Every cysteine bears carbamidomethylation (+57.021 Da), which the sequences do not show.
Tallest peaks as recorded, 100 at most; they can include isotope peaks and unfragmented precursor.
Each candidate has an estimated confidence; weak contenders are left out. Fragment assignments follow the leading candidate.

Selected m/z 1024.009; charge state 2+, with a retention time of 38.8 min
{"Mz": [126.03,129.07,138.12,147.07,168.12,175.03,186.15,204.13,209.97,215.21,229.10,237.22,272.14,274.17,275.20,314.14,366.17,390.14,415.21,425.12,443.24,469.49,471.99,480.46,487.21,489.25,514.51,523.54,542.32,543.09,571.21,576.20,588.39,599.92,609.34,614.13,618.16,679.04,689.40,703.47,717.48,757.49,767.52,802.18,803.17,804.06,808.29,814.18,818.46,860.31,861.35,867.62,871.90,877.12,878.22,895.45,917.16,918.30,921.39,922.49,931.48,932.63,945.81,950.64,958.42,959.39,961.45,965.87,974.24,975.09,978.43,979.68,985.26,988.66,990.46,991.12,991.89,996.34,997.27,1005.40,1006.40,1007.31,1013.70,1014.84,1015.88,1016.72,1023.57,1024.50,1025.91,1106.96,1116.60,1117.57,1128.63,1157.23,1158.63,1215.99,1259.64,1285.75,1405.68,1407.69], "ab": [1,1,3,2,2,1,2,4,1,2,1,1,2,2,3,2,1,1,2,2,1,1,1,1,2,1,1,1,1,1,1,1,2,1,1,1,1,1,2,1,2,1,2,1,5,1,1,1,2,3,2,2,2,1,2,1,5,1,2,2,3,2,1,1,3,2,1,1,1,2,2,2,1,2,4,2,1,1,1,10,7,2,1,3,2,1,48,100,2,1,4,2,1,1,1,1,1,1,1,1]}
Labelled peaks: y1 (147.07), b2 (215.21), y3 (275.20), b3 (314.14), y4 (390.14), a4 (415.21), b4-18 (425.12), b4 (443.24), y5 (489.25), b6 (571.21), y6 (576.20), y7 (689.40), y13^2+ (703.47), y15^2+ (767.52), b8 (802.18), y16^2+ (803.17), y8 (818.46), y17^2+ (867.62), y18^2+ (917.16), y11 (1116.60), y11 isotope (1117.57), y13 (1405.68)
Possible peptides:
1. VDVQ[+0.9840]AGACEGKLELSVDGAK - 0.98
Cleavages seen: 15 of 19
Neutral mass: 2046.003 Da
Residues whose order the peaks leave open: V1-D2, G10-L12, G18-A19

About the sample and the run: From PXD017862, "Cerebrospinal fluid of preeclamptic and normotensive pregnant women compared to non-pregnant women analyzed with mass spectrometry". Material from Homo sapiens was analysed. Sample details: material: cerebrospinal fluid; clinical group: non-pregnant. Protein digestion was performed with trypsin. Instrument: Orbitrap Fusion Lumos (fragmentation by HCD). Low-resolution MS/MS; allow 0.5 m/z on fragment masses.